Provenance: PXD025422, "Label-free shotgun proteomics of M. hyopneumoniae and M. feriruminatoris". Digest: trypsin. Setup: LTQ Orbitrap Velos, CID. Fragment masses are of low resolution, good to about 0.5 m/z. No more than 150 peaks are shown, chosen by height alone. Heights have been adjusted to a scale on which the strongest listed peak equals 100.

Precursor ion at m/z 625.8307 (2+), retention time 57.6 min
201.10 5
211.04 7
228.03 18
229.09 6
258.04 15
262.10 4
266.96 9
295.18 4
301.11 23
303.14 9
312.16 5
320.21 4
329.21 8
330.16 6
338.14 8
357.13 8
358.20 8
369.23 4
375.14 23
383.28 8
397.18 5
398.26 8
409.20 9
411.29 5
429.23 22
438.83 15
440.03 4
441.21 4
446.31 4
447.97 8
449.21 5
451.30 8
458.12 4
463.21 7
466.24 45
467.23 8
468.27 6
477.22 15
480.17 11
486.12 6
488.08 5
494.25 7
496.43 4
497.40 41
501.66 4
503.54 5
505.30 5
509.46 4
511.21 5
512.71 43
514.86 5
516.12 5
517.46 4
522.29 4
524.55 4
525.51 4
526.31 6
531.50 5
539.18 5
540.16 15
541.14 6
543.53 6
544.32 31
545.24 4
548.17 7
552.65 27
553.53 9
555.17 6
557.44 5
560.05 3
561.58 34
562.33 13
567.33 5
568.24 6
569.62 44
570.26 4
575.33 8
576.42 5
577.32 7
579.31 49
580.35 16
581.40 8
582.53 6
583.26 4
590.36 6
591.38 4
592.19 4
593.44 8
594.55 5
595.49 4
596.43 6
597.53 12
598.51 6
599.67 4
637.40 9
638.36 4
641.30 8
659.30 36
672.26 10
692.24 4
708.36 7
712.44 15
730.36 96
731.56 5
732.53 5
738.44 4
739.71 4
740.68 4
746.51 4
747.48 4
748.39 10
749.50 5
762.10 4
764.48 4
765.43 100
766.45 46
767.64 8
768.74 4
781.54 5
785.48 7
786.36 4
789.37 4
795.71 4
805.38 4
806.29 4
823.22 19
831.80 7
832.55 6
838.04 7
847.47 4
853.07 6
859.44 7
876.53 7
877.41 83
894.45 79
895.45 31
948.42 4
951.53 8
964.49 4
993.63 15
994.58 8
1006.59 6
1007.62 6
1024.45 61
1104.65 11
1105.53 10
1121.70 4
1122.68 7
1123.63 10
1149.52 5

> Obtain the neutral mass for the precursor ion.
(m/z − 1.00728) × 2 = 1249.647 Da.

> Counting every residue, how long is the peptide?
The peptide is 10 residues long.

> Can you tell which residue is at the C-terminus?
Lysine, K.

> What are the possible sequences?
GAEVEWIYRK (confident)

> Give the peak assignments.
303.14 [y(2)]; 466.24 [y(3)]; 579.31 [y(4)]; 765.43 [y(5)]; 894.45 [y(6)]; 993.63 [y(7)]; 497.40 [y(7) 2+]; 597.53 [y(9) 2+]; 258.04 [b(3)]; 357.13 [b(4)]; 486.12 [b(5)]; 672.26 [b(6)]; 948.42 [b(8)]; 748.39 [y(5)-NH3]; 877.41 [y(6)-NH3]; 438.83 [y(6)-H2O 2+]; 1104.65 [b(9) or y(8)-H2O]; 467.23 [y(3) isotope]; 580.35 [y(4) isotope]; 749.50 [y(5)-NH3 isotope]; 766.45 [y(5) isotope]; 895.45 [y(6) isotope]; 994.58 [y(7) isotope]

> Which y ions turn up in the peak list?
y2, y3, y4, y5, y6, y7 and y9.

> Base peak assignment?
mz=765.43; ion=y(5); description=the last 5 residues (WIYRK), charge 1+

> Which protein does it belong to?
DNA 3'-5' helicase (pcrA, Q600N7, Mesomycoplasma hyopneumoniae), residues 357 to 366.